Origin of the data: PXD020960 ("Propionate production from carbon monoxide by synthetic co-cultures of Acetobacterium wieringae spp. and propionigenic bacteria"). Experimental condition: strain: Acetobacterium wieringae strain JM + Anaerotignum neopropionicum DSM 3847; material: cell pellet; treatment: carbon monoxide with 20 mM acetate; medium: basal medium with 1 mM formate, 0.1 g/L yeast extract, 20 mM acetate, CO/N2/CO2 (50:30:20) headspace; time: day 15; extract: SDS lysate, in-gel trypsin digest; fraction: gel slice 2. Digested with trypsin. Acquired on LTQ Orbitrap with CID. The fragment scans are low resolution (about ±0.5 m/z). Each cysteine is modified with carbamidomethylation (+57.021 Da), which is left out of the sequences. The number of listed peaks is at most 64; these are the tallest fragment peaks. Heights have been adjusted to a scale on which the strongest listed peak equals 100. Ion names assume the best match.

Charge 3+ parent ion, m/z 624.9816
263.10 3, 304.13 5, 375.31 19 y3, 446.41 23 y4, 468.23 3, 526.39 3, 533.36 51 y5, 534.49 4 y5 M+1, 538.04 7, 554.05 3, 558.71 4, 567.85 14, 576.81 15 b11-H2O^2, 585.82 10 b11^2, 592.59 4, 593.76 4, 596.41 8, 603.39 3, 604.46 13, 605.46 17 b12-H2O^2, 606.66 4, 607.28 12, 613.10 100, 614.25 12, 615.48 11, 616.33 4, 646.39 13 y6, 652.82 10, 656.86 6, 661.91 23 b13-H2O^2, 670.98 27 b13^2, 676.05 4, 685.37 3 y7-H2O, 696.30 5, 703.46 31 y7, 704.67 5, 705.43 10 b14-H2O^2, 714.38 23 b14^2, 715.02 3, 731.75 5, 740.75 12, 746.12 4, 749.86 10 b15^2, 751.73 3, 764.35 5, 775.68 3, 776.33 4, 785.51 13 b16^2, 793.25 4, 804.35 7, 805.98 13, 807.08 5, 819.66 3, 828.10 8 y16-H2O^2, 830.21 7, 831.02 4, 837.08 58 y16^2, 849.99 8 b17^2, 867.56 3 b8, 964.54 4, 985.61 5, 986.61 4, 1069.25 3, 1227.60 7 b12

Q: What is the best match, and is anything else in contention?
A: TVSIDHVDTTTGISAAER, probability 99%

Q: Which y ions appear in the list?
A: y3, y4, y5, y6, y7 and y16.